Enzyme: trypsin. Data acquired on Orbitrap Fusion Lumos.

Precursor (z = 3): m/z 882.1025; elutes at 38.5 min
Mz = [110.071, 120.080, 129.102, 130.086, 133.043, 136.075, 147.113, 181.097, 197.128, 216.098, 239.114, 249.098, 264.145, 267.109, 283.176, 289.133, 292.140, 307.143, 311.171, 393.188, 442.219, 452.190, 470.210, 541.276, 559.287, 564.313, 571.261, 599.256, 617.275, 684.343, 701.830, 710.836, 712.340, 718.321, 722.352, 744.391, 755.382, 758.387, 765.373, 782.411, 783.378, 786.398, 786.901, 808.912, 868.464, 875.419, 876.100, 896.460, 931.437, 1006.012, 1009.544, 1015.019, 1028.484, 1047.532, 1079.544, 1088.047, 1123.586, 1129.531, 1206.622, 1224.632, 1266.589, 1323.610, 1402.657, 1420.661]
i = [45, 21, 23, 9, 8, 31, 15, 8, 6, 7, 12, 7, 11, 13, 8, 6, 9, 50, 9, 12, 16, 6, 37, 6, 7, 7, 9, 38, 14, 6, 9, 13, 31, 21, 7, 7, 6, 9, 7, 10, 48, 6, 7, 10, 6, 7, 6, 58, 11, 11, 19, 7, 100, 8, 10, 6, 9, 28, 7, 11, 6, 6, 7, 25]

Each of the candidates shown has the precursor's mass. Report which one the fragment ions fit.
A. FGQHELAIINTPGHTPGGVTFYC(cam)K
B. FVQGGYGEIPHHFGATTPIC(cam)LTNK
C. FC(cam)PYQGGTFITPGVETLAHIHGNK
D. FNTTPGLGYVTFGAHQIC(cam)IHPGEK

Answer: A (FGQHELAIINTPGHTPGGVTFYC(cam)K). Compare the matched b and y ions: 22 for A, 2 for B, 1 for C and 2 for D.

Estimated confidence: very strong
Peaks accounted for:
* 110.071 = Imm-H
* 120.080 = Imm-F
* 129.102 = y1-H2O
* 130.086 = y1-NH3
* 133.043 = Imm-C(cam)
* 136.075 = Imm-Y
* 147.113 = y1
* 216.098 = internal NT
* 239.114 = internal HT
* 249.098 = internal HE-H2O
* 267.109 = internal HE
* 289.133 = y2-H2O
* 292.140 = internal PGH
* 307.143 = y2
* 311.171 = internal PGGV
* 393.188 = internal TPGH
* 442.219 = a4
* 452.190 = internal GQHE
* 470.210 = b4
* 559.287 = internal PGGVTF
* 571.261 = a5
* 599.256 = b5
* 617.275 = y4
* 684.343 = a6
* 701.830 = y13-H2O^2+
* 710.836 = y13^2+
* 712.340 = b6
* 718.321 = y5
* 755.382 = a7
* 758.387 = b14^2+
* 765.373 = b7-H2O
* 783.378 = b7
* 808.912 = b15^2+
* 868.464 = a8
* 876.100 = prec-H2O^3+
* 896.460 = b8
* 931.437 = y8
* 1006.012 = b20-NH3^2+
* 1009.544 = b9
* 1015.019 = y19-NH3^2+
* 1028.484 = y9
* 1079.544 = b21-NH3^2+
* 1088.047 = b21^2+
* 1123.586 = b10
* 1129.531 = y10
* 1206.622 = b11-H2O
* 1224.632 = b11
* 1266.589 = y11
* 1323.610 = y12
* 1402.657 = y13-H2O
* 1420.661 = y13